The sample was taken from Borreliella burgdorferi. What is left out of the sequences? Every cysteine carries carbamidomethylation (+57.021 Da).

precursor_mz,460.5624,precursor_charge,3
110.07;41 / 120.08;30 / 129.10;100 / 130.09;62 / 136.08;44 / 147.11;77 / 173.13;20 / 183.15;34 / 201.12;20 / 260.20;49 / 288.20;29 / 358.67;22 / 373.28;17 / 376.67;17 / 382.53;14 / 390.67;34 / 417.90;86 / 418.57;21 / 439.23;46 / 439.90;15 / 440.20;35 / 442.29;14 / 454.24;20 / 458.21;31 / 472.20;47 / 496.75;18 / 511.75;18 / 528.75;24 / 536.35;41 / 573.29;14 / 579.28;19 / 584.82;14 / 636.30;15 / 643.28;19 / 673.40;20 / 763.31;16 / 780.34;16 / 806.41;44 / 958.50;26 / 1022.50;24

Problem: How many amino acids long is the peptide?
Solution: Its length is 11 residues.

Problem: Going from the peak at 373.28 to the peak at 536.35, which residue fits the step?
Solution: Difference 163.07, in line with tyrosine (Y) (residue mass 163.06).

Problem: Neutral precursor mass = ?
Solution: 1378.665 Da, where the mass equals 3 times (m/z − 1.00728).

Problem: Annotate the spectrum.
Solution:
147.11  y1 +K
260.20  y2 +L
373.28  y3 +I
536.35  y4 +Y
673.40  y5 +H
454.24  y7++ +SM[Oxidation]
1022.50  y8 +D
511.75  y8++
129.10  y1-H2O
130.09  y1-NH3
958.50  y8-CH4SO
643.28  b6-CH4SO
780.34  b7-CH4SO
439.23  precursor-CH4SO+++
110.07  H immonium
136.08  Y immonium

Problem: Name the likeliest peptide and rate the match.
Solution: {"M[Oxidation]PIDSM[Oxidation]HYILK": "99%"}

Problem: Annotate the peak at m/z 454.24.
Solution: The identity of the m/z 454.24 peak is y7++: the last 7 residues (SMHYILK), charge 2+.

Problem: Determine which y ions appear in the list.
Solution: y1, y2, y3, y4, y5, y7 and y8.

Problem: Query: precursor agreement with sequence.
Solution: Error in ppm: +2.1 (calculated m/z 460.5614).